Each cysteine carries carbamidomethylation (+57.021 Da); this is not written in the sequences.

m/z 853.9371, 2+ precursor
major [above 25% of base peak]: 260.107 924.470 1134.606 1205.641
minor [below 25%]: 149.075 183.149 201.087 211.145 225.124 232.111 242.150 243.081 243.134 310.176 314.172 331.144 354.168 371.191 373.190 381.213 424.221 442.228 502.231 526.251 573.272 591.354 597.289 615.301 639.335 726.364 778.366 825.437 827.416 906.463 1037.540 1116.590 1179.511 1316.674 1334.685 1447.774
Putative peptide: MQLEAPLPTSISEYK (99%)
Elemental formula: C76H123N17O25S | Theoretical neutral mass: 1705.8597 Da | Intensity explained: 89% | Bond coverage: 10 of 14 | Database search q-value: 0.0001 | Organism: Trichoplusia ni | Neutral mass: 1705.860 Da
Ion assignments:
- PL-CO internal, 183.15
- EA internal, 201.09
- PL internal, 211.15
- LE-H2O internal, 225.12
- a2, 232.11
- QL internal, 242.15
- b2-NH3, 243.08
- LE internal, 243.13
- b2, 260.11
- y2, 310.18
- LEA internal, 314.17
- QLE internal, 371.19
- b3, 373.19
- QLEA internal, 442.23
- b4, 502.23
- y4, 526.25
- b5, 573.27
- PTSISE internal, 615.30
- y5, 639.34
- y6, 726.36
- y7, 827.42
- y8-H2O, 906.46
- y8, 924.47
- y10-H2O, 1116.59
- y10, 1134.61
- y11, 1205.64
- y12-H2O, 1316.67
- y12, 1334.69
- y13, 1447.77

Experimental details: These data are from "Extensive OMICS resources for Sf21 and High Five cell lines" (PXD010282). Species listed for the study: Spodoptera frugiperda and Trichoplusia ni. The sample: strain: High Five; material: cells; extract: tryptic peptides, high pH reversed-phase prefractionated; method: MaxQuant Andromeda peak list, HCD FTMS. For digestion, trypsin was used. Peaks come from MaxQuant's processed lists, in which most multiply charged fragments are given as 1+.